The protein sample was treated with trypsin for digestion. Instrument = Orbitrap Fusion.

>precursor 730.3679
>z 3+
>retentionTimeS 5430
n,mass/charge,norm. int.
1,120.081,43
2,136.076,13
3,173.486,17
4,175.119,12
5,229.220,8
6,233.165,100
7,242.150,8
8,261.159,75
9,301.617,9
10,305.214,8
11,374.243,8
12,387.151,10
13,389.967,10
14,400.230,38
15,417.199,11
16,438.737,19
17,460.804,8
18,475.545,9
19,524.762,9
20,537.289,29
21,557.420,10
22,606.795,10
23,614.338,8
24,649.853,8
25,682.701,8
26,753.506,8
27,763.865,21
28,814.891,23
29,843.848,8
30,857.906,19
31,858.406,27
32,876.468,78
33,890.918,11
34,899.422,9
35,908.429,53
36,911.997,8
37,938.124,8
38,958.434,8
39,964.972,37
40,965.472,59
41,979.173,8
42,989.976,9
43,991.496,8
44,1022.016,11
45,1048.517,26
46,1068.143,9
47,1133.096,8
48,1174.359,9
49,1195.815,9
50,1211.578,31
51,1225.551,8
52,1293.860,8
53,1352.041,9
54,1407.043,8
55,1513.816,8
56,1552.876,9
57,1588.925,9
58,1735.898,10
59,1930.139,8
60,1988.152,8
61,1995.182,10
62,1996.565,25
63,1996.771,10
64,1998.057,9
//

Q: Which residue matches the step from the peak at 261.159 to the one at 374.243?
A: The difference is 113.084, which corresponds to leucine or isoleucine (L/I), residue mass 113.084.

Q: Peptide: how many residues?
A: 19 residues long.

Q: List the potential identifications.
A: FLITSTSEVYGDPLEHPQR
How sure: 99%
Runners-up: n/a

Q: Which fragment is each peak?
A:
175.119: y1
400.230: y3
537.289: y4
876.468: y7
438.737: y7 2+
991.496: y8
1048.517: y9
524.762: y9 2+
1211.578: y10
763.865: y13 2+
857.906: y15 2+
908.429: y16 2+
964.972: y17 2+
261.159: b2
374.243: b3
899.422: y16-H2O 2+
233.165: a2
417.199: int(TSEV)
120.081: F immonium
136.076: Y immonium
858.406: y15 2+ 13C
965.472: y17 2+ 13C

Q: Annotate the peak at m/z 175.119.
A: That's y1 at m/z 175.119, in other words the last residue (R), charge 1+.

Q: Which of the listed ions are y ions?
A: y1, y3, y4, y7, y8, y9, y10, y13, y15, y16 and y17.

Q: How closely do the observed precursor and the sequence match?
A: Calc. m/z 730.3673, error +0.8 ppm.